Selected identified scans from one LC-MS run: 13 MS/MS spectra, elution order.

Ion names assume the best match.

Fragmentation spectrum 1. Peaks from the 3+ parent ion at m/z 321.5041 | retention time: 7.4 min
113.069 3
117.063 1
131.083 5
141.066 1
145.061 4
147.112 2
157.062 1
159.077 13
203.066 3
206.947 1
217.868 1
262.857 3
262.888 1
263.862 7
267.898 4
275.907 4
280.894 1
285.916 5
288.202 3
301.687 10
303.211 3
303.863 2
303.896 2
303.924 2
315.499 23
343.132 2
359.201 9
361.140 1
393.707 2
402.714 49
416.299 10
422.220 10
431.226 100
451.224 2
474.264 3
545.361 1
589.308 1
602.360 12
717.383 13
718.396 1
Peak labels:
mz,ion
131.083,a2
141.066,b2-H2O
145.061,int GS
147.112,y1
159.077,b2
203.066,int SD
301.687,y5++
303.211,y2
315.499,prec-H2O+++
359.201,y6++
361.140,b4
393.707,y7-H2O++
402.714,y7++
416.299,y3
422.220,y8-H2O++
431.226,y8++
602.360,y5
717.383,y6
Possible peptides: {"TGSDGEIRK": "99%"}
Formula: C38H67N13O16; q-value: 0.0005; Residues the ladder does not order: G5-E6

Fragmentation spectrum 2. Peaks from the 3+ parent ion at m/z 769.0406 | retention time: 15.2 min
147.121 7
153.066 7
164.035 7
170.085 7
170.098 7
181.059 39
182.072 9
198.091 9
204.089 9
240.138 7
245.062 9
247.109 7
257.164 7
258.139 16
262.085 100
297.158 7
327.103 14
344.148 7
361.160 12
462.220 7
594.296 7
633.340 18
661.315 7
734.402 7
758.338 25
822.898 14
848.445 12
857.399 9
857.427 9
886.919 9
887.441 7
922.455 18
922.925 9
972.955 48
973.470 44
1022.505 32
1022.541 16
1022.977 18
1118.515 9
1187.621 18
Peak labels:
mz,ion
245.062,b2-NH3
247.109,int M(+15.99)V
262.085,b2
297.158,b3-CH4SO
361.160,b3
594.296,y11++
734.402,y7
822.898,y15++
848.445,y8
857.399,b8-NH3
886.919,y16++
922.455,y17++
972.955,y18++
1022.505,y19++
1187.621,y11
Possible peptides: {"NM(+15.99)VTAQGREDPNQNTGTSIQK": "90%"}
Formula: C91H153N31O37S; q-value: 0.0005; Residues the ladder does not order: N1-M2, G7-D10, P11-Q13, T15-K21

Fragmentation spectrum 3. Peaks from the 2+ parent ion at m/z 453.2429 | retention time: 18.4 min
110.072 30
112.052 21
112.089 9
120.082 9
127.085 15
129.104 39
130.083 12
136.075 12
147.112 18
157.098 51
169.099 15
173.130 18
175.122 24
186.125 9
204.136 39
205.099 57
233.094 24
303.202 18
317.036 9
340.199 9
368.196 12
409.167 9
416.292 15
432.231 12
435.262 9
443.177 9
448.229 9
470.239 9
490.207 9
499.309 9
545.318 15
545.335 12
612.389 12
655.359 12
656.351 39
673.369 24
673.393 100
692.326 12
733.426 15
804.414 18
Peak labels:
mz,ion
129.104,y1-H2O
147.112,y1
157.098,int VG
186.125,y2-H2O
204.136,y2
205.099,a2
233.094,b2
303.202,y3
416.292,y4
545.335,y5
656.351,y6-NH3
673.393,y6
804.414,y7
Possible peptides: {"TMQEIVGK": "99%"}
Formula: C38H68N10O13S; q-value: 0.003; Residues the ladder does not order: none

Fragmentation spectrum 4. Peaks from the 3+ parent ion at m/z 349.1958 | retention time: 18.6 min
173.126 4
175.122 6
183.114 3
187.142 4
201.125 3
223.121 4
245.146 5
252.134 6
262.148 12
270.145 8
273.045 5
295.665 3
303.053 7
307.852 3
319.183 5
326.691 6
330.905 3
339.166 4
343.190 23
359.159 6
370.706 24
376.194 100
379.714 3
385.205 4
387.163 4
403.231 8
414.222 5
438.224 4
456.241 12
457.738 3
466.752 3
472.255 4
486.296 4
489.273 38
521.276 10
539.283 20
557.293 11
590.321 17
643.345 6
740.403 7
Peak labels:
mz,ion
173.126,a2
175.122,y1
183.114,b2-H2O
201.125,b2
245.146,y4++
262.148,y2
270.145,b3-H2O
295.665,y5++
343.190,prec-H2O+++
370.706,y7-H2O++
376.194,y3
379.714,y7++
385.205,b4
414.222,y8-H2O++
456.241,b5
457.738,y9-H2O++
466.752,y9++
472.255,y4-NH3
489.273,y4
539.283,b6-H2O
557.293,b6
590.321,y5
643.345,y6-H2O
740.403,y7-H2O
Possible peptides: {"LSSPATLNSR": "99%"}
Formula: C43H76N14O16; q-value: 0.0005; Protein's organism: Sus scrofa; Residues the ladder does not order: none

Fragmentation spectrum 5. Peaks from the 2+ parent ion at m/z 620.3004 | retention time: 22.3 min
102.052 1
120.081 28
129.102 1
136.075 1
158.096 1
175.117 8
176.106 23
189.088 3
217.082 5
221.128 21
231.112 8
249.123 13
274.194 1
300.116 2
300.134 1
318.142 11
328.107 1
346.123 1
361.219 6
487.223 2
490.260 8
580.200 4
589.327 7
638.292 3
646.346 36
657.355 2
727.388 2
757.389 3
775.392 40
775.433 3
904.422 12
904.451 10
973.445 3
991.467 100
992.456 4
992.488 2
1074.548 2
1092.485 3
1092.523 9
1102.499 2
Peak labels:
mz,ion
120.081,imm. F
158.096,y1-NH3
175.117,y1
189.088,int TS
217.082,int SE
221.128,a2
231.112,b2-H2O
249.123,b2
318.142,b3-H2O
346.123,int SEE
361.219,y3
487.223,y9-H2O++
490.260,y4
589.327,y5
646.346,y6
757.389,y7-H2O
775.392,y7
904.451,y8
973.445,y9-H2O
991.467,y9
1092.523,y10
Possible peptides: {"FTSEEGVESVR": "99%"}
Formula: C52H82N14O21; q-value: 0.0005; Residues the ladder does not order: S9-V10

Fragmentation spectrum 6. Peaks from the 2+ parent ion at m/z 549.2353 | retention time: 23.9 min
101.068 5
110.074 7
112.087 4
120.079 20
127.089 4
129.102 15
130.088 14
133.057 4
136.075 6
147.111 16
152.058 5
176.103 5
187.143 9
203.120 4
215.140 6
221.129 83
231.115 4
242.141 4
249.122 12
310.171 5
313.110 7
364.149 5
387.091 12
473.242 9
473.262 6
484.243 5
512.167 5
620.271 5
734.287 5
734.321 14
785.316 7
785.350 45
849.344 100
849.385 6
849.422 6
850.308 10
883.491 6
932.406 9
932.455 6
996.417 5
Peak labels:
mz,ion
120.079,imm. F
129.102,y1-H2O
130.088,y1-NH3
136.075,imm. Y
147.111,y1
221.129,a2
231.115,b2-H2O
249.122,b2
310.171,y2
364.149,b3
473.242,y3
620.271,y4
734.321,y5
849.344,y6
932.406,y7-CH4SO
996.417,y7
Possible peptides: {"TFDNM(+15.99)YYK": "99%"}
Formula: C50H68N10O16S; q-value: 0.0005; Residues the ladder does not order: none

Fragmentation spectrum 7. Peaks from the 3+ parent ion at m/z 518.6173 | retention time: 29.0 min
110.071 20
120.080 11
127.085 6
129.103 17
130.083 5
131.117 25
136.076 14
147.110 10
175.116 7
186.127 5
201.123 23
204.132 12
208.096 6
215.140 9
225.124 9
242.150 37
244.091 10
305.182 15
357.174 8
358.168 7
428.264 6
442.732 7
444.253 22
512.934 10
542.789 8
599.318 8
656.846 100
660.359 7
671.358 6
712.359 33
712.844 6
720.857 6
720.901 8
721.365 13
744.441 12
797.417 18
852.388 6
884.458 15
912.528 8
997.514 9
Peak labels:
mz,ion
110.071,imm. H
129.103,y1-H2O
147.110,y1
201.123,y4-NH3++
204.132,y2
215.140,int LT
225.124,b2-NH3
242.150,b2
244.091,int QD
305.182,y3
357.174,b3
442.732,y8++
512.934,prec-NH3+++
542.789,y10++
656.846,y12++
660.359,y6
712.359,y13-NH3++
797.417,y7
884.458,y8
Possible peptides: {"LQDLSLSHNQLTGK": "99%"}
Formula: C66H112N20O23; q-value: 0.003; Residues the ladder does not order: L1-Q2, S5-L6, N9-L11

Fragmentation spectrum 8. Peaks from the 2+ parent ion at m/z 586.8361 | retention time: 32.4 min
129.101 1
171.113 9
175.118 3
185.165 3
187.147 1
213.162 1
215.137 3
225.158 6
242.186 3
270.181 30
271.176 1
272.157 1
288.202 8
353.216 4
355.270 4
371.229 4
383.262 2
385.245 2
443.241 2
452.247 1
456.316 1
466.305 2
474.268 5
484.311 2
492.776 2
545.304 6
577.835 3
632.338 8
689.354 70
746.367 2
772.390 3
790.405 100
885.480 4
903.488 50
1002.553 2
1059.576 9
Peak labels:
mz,ion
171.113,b2
175.118,y1
215.137,int LT
242.186,a3
270.181,b3
271.176,y2-NH3
288.202,y2
355.270,a4
371.229,int GVLT
383.262,b4
443.241,y9-H2O++
452.247,y9++
456.316,a5
466.305,b5-H2O
474.268,y4
484.311,b5
492.776,y10-H2O++
545.304,y5
577.835,prec-H2O++
632.338,y6
689.354,y7
772.390,y8-H2O
790.405,y8
885.480,b10
903.488,y9
1002.553,y10
1059.576,y11
Possible peptides: {"LGVLTGSAGEIR": "99%"}
Formula: C50H89N15O17; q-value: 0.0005; Residues the ladder does not order: G9-E10

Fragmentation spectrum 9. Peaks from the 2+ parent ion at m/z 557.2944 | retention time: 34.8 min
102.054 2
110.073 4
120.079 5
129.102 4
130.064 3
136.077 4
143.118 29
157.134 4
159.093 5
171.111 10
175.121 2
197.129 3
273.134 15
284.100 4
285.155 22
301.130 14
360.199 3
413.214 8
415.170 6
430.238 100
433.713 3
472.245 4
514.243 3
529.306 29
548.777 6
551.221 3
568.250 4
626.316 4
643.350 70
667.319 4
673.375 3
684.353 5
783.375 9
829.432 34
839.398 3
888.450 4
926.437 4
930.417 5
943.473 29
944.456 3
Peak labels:
mz,ion
143.118,a2
159.093,imm. W
171.111,b2
175.121,y1
197.129,int VP
273.134,int NW-CO
285.155,b3
301.130,int NW
413.214,y4-NH3
415.170,int NWN
430.238,y4
472.245,y8++
514.243,int NWNV
529.306,y5
548.777,prec-NH3++
568.250,b5-NH3
626.316,y6-NH3
643.350,y6
667.319,b6-NH3
684.353,b6
829.432,y7
926.437,y8-NH3
943.473,y8
Possible peptides: {"GINWNVPTGR": "99%"}
Formula: C49H76N16O14; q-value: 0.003; Residues the ladder does not order: G1-I2, P7-G9

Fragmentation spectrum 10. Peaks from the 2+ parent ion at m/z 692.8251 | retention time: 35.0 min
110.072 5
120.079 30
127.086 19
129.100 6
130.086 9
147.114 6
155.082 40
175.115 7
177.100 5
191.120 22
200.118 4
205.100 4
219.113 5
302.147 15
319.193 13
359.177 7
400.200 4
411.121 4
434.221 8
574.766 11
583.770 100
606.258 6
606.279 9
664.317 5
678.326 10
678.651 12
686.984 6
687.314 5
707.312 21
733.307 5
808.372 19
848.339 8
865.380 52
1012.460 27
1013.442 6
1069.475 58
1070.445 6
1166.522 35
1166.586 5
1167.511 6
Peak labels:
mz,ion
120.079,imm. F
127.086,int PG-CO
130.086,y1-NH3
147.114,y1
155.082,int PG
191.120,a2
219.113,b2
302.147,int FPG
319.193,y3
434.221,y4
574.766,y12-H2O++
583.770,y12++
606.279,y6
678.326,b7
707.312,y7
808.372,y8
865.380,y9
1012.460,y10
1069.475,y11
1166.522,y12
Possible peptides: {"AFPGFGTTGDDATK": "99%"}
Formula: C61H89N15O22; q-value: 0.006; Protein's organism: Cannabis sativa; Residues the ladder does not order: A1-F2, G9-D10, A12-T13

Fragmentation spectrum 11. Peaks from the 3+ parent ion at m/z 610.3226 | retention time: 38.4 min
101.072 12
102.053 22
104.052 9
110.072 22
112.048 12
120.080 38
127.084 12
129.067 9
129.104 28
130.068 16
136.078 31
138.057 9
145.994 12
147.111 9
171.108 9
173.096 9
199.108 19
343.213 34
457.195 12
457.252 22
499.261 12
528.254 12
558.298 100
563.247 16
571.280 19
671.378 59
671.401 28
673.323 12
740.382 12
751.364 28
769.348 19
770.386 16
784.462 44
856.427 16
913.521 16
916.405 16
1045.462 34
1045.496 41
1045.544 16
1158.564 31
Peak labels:
mz,ion
120.080,imm. F
199.108,b2-NH3
343.213,y3
457.252,y4
558.298,y5
571.280,b5
671.378,y6
751.364,b7-H2O
784.462,y7
913.521,y8
1045.496,b9
1158.564,b10
Possible peptides: {"KSEPEPTFEILTNPAR": "90%"}
Formula: C81H129N21O27; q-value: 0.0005; Residues the ladder does not order: K1-E5, P6-F8, P14-R16

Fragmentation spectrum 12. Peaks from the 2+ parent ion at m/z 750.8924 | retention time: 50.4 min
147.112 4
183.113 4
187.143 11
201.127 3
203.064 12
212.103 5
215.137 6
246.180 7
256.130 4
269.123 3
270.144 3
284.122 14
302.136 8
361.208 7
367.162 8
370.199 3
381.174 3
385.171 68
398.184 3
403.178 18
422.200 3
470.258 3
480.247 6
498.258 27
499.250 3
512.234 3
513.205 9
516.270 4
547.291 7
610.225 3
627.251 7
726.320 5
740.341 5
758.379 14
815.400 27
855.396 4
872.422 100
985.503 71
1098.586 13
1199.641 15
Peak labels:
mz,ion
147.112,y1
187.143,int TI-CO
203.064,b2
212.103,int PN
215.137,int TI
246.180,y2
269.123,int GPN
284.122,b3-H2O
302.136,b3
361.208,y3
385.171,b4-H2O
403.178,b4
498.258,b5-H2O
513.205,int PNWD
516.270,b5
547.291,y4
758.379,y6
815.400,y7
855.396,y8-NH3
872.422,y8
985.503,y9
1098.586,y10
1199.641,y11
Possible peptides: {"DSVTILGGPNWDVK": "99%"}
Formula: C67H105N17O22; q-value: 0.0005; Protein's organism: Cannabis sativa; Residues the ladder does not order: D1-S2, P9-N10

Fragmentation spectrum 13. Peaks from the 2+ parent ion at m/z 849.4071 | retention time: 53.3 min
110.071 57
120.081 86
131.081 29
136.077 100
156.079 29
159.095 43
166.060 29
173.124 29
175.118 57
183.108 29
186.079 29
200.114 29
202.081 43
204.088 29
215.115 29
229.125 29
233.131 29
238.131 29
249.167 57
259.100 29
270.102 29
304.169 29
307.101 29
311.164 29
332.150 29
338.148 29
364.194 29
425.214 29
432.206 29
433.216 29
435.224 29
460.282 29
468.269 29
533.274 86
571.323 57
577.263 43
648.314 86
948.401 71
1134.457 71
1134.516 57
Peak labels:
mz,ion
136.077,imm. Y
175.118,y1
364.194,b3
433.216,b4-H2O
533.274,y4
648.314,y5
948.401,y8
1134.516,y9
Possible peptides: {"IYSSLWNADDWATR": "90%"}
Formula: C77H108N20O24; Residues the ladder does not order: I1-S3, S4-L5, N7-D9, W11-T13

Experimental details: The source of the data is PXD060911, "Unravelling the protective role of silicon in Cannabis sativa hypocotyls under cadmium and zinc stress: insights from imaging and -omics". Organism of origin: Cannabis sativa. Recorded for this sample: material: hypocotyl; treatment: cadmium + silicon. The peptides result from digestion with trypsin. The instrument was TripleTOF 6600, and the fragmentation method was CID.